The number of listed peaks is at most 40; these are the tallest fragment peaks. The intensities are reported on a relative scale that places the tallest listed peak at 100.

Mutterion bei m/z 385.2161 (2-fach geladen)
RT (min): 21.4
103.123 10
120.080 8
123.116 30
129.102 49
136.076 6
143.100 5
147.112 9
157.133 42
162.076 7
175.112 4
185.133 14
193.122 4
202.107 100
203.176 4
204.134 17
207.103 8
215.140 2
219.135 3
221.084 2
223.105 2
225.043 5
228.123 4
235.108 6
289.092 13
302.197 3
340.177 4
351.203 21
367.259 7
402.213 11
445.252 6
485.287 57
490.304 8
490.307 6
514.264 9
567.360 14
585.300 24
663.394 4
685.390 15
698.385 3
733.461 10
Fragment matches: y1 (147.11), y2 (204.13), y3 (351.20), y4 (514.26), y5 (585.30), y6 (698.39), y1-H2O (129.10), a2 (157.13), imm. F (120.08), imm. Y (136.08)
Best candidate: ALAYFGK (firm)
Elemental formula: C38H56N8O9
Mass error: +0.8 ppm
Precursor neutral mass: 768.418 Da

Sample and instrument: Digestion of the proteins employed trypsin.